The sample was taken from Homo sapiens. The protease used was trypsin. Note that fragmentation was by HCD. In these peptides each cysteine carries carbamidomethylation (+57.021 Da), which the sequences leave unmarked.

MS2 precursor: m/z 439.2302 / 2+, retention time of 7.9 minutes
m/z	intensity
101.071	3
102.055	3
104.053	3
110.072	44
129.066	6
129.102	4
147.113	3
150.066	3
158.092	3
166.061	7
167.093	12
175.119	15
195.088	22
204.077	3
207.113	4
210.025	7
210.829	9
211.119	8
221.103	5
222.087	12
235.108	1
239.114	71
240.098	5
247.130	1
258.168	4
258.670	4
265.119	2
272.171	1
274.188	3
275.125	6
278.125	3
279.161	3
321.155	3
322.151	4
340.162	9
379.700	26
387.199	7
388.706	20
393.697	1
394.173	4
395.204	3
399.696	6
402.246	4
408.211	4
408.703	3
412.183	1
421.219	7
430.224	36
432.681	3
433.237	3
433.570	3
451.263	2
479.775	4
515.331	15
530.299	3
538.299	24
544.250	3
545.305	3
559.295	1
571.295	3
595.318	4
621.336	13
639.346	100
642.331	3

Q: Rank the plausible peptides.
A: THTVTYR - 95%

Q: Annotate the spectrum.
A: 110.072: immonium H, 158.092: y1-NH3, 175.119: y1, 211.119: a2, 221.103: b2-H2O, 239.114: b2, 265.119: internal-TY, 321.155: y2-NH3, 322.151: b3-H2O, 340.162: b3, 379.700: y6-H2O²⁺, 388.706: y6²⁺, 421.219: b4-H2O, 430.224: prec-H2O²⁺, 538.299: y4, 621.336: y5-H2O, 639.346: y5